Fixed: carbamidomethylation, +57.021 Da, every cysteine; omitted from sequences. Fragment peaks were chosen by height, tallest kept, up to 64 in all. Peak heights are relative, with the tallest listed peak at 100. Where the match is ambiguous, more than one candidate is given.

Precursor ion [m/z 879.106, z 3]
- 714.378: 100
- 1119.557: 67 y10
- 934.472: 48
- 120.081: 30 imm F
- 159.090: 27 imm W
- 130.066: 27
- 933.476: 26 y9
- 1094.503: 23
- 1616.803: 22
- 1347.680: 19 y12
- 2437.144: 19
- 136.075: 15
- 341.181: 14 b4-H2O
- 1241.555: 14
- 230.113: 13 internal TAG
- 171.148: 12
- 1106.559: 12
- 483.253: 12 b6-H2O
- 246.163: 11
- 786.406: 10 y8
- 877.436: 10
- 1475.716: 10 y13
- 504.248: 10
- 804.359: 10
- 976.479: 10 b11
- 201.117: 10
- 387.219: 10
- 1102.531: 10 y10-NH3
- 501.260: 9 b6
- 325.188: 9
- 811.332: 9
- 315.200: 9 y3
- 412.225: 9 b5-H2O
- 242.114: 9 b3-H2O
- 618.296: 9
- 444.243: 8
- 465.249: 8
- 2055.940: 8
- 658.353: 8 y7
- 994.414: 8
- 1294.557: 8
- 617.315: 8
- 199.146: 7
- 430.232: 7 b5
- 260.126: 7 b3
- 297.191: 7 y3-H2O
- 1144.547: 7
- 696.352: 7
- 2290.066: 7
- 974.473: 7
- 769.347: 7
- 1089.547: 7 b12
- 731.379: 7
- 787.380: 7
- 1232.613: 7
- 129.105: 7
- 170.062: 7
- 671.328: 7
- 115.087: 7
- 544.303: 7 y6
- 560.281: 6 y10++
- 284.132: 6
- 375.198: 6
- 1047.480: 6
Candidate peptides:
  SATVAAVGDGFIAQDIWFQNTAGPAK (secure, 99%)
Source protein: Pectinesterase (E5676_scaffold255G006640, A0A5D3CNY5) | Position in protein: 322-347 | Protein's organism: Cucumis melo | Residues the ladder does not order: S1-T3, V4-A5, V7-F11, D15-I16, T21-G23, P24-K26

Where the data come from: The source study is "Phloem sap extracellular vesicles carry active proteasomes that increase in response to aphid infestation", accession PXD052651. The sample was prepared from Cucumis melo var. momordica. The study characterises the proteome of extracellular vesicles isolated from melon phloem sap and asks how it changes in response to aphid infestation. Vesicle samples from aphid-infested and non-infested plants were analysed; each run holds two pooled samples, with two runs per condition. Experimental condition: material: phloem sap extracellular vesicles. Protease: trypsin. Spectrometer: TripleTOF 5600.